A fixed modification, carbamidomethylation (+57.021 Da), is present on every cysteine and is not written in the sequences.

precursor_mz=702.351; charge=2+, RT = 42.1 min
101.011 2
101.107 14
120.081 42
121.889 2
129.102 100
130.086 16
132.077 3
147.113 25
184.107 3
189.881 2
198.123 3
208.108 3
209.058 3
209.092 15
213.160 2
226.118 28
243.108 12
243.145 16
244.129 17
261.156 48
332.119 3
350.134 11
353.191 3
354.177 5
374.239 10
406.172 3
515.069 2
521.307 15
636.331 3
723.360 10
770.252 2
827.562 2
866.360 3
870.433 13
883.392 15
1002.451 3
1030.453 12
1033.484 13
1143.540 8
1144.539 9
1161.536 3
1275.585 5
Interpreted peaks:
a1	101.11
imm. F	120.08
y1-18	129.10
y1-17	130.09
y1	147.11
b2-17	226.12
int NQ	243.11
b2	243.15
y2-17	244.13
y2	261.16
int FSD	350.13
b3-18	353.19
b3-17	354.18
y3	374.24
int NQY	406.17
y4	521.31
y5	636.33
y6	723.36
b7-17	866.36
y7	870.43
b7	883.39
b8	1030.45
y8	1033.48
b9	1143.54
y9-17	1144.54
y9	1161.54
y10	1275.59
Rank 1: KNQYFSDFINK
ID confidence: firm, 99%
Elemental formula: C65H94N16O19
Monoisotopic mass: 1402.6881 Da
Share of listed intensity explained: 90%
Precursor neutral mass: 1402.687 Da

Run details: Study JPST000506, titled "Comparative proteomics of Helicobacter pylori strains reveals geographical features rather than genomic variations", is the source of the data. Sample details: organism: Helicobacter pylori. Peptides were generated by digestion with trypsin.